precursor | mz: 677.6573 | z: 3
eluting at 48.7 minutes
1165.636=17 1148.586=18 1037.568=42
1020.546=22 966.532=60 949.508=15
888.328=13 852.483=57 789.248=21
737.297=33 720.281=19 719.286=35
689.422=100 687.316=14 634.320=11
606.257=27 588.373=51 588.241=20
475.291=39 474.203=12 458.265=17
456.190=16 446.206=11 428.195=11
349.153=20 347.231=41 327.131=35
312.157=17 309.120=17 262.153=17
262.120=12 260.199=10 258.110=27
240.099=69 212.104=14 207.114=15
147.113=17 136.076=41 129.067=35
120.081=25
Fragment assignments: 147.113 y1, 260.199 y2, 347.231 y3, 475.291 y4, 588.373 y5, 689.422 y6, 852.483 y7, 966.532 y8, 1037.568 y9, 1165.636 y10, 258.110 b2, 606.257 b5, 737.297 b6, 458.265 y4-NH3, 949.508 y8-NH3, 1020.546 y9-NH3, 240.099 b2-H2O, 327.131 b3-H2O, 474.203 b4-H2O, 588.241 b5-H2O, 719.286 b6-H2O, 262.120 internal-FN, 349.153 internal-SFN, 120.081 imm F, 136.076 imm Y
Candidate sequences:
- Q[+0.9840]QSFNMEQANYTIQSLK (confidence 0.80)
- QQ[+0.9840]SFNMEQANYTIQSLK (confidence 0.15)
- QQSFN[+0.9840]MEQANYTIQSLK (confidence 0.05)
Too few site-determining ions to place the modification firmly.
Organism: Homo sapiens
Observed mass: 2029.950 Da

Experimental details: The sample material stems from Homo sapiens. Which fragmentation method? HCD.